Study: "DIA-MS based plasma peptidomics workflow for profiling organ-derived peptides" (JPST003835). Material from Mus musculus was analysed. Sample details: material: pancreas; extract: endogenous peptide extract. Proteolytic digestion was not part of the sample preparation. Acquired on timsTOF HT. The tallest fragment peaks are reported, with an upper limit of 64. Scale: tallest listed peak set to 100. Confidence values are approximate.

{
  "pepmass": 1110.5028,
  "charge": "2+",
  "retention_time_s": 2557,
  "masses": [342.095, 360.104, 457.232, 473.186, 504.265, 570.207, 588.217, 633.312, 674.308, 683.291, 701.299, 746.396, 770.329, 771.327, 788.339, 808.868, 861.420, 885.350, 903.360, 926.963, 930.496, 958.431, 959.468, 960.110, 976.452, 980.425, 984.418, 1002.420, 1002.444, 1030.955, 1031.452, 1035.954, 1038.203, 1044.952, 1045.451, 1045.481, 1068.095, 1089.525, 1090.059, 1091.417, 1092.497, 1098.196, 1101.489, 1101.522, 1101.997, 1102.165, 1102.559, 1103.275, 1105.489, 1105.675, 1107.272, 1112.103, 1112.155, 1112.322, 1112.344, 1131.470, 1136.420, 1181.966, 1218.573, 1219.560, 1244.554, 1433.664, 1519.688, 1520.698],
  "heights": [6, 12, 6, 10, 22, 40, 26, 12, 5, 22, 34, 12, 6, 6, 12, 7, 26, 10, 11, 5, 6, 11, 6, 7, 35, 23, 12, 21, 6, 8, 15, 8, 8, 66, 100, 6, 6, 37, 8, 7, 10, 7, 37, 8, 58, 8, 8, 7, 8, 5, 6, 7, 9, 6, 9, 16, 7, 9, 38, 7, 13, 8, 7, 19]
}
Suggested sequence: EDDIDLSDVELDDLEKDEL
Confidence: 0.99
Calculated mass: 2218.9853 Da | Precursor error: +2.6 ppm | Intensity explained: 75% | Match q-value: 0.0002 | Protein: Protein disulfide-isomerase A6 (Pdia6, Q922R8) | Location: 422-440 | Measured neutral mass: 2218.991 Da
Ions assigned:
342.095	b3-H2O
360.104	b3
457.232	internal DIDL
473.186	b4
504.265	y4
570.207	b5-H2O
588.217	b5
633.312	y5
683.291	b6-H2O
701.299	b6
746.396	y6
770.329	b7-H2O
788.339	b7
861.420	y7
885.350	b8-H2O
903.360	b8
958.431	y8-H2O
976.452	y8
980.425	b17^2+
984.418	b9-H2O
1002.420	b9
1035.954	b18-H2O^2+
1044.952	b18^2+
1045.451	b18^2+ iso1
1089.525	y9
1101.489	precursor-H2O^2+
1101.997	precursor-NH3^2+
1131.470	b10
1218.573	y10
1244.554	b11
1519.688	y13